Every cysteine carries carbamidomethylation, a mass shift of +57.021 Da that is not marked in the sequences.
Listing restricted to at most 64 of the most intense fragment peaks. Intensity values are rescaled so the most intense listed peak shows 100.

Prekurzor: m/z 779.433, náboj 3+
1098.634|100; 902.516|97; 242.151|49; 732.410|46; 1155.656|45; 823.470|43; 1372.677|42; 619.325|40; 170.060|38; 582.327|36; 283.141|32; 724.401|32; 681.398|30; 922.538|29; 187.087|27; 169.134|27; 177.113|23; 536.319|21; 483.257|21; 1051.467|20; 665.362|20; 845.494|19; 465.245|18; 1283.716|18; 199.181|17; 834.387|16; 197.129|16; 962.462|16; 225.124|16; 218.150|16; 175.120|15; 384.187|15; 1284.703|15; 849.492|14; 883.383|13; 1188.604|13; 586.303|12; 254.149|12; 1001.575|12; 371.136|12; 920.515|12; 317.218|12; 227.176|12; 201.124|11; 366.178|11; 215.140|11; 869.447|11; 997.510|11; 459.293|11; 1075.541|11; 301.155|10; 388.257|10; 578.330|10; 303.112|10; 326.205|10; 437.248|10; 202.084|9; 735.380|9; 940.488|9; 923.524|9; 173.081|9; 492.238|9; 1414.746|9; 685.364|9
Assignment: IQPGQTVVVMGAGPVGLLCAAVAK
Match probability: 99%
Mods: only the fixed ones | Theoretical neutral mass: 2335.2756 Da | Explained intensity: 61% | Backbone bonds with an ion: 16 of 23 | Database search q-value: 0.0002 | Organism: Sordaria macrospora | Order not shown by the fragments: I1-Q2, P3-V7, G11-A12, A23-K24
Fragment matches: y11 = 1098.634, y9 = 902.516, b2 = 242.151, y7 = 732.410, y12 = 1155.656, b8 = 823.470, y6 = 619.325, int(PGQTVV) = 582.327, int(QPG) = 283.141, b7 = 724.401, b9 = 922.538, int(PV-CO) = 169.134, int(PGQTV) = 483.257, y8 = 845.494, y14 = 1283.716, int(LL-CO) = 199.181, int(PV) = 197.129, b2-NH3 = 225.124, y2 = 218.150, int(PGQT) = 384.187, int(GPV) = 254.149, y10 = 1001.575, y3 = 317.218, int(LL) = 227.176, y2-NH3 = 201.124, y5 = 459.293, y4 = 388.257, y12++ = 578.330, int(CAA) = 303.112, y15 = 1414.746

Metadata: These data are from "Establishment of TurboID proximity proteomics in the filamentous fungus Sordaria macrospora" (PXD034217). Organism: Sordaria macrospora. Conditions of this sample: material: mycelium; medium: Sordaria Westergaard's medium with 50 nM biotin and 40 mg/L arginine; time: 4 days growth; treatment: biotin boost 10 µM, 30 min; extract: biotin affinity purification (Strep-Tactin). Protein cleavage by trypsin. The instrument was Q Exactive HF. Peaks come from MaxQuant's processed lists, in which most multiply charged fragments are given as 1+.